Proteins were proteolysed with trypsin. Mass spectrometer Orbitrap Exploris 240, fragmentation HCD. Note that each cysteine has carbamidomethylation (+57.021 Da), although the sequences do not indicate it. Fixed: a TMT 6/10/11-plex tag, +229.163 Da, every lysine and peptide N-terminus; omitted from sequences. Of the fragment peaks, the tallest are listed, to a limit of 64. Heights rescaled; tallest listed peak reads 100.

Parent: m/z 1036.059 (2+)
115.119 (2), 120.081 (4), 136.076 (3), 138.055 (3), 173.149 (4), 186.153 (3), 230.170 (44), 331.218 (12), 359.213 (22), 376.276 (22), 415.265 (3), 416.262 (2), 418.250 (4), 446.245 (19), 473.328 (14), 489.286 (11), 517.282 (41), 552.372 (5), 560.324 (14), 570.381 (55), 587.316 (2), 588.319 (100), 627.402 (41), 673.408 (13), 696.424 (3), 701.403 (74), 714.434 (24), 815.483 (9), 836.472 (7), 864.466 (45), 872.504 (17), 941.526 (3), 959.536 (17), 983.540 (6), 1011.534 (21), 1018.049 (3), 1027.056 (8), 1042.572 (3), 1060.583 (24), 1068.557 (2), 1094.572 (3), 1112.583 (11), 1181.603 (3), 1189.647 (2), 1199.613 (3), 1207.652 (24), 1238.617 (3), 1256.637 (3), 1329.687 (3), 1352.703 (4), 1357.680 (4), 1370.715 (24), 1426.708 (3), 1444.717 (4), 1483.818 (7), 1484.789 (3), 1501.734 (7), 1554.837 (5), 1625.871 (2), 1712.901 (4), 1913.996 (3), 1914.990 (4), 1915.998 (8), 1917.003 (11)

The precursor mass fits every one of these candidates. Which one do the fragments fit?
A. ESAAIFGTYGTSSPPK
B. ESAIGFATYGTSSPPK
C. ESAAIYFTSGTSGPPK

Answer C: ESAAIYFTSGTSGPPK. Matched b and y ions stand at 14 for A, 10 for B and 27 for C.

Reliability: 99%
Labelled peaks:
120.08: Imm-F
136.08: Imm-Y
230.17: tag ion
331.22: a1
359.21: b1
376.28: y1
418.25: a2
446.25: b2
473.33: y2
489.29: a3
517.28: b3
552.37: y3-H2O
560.32: a4
570.38: y3
588.32: b4
627.40: y4
673.41: a5
696.42: y5-H2O
701.40: b5
714.43: y5
815.48: y6
836.47: a6
864.47: b6
872.50: y7
941.53: y8-H2O
959.54: y8
983.54: a7
1011.53: b7
1027.06: p-H2O++
1042.57: y9-H2O
1060.58: y9
1094.57: b8-H2O
1112.58: b8
1181.60: b9-H2O
1189.65: y10-H2O
1199.61: b9
1207.65: y10
1238.62: b10-H2O
1256.64: b10
1329.69: a11
1352.70: y11-H2O
1357.68: b11
1370.72: y11
1426.71: b12-H2O
1444.72: b12
1501.73: b13
1554.84: y13
1625.87: y14
1712.90: y15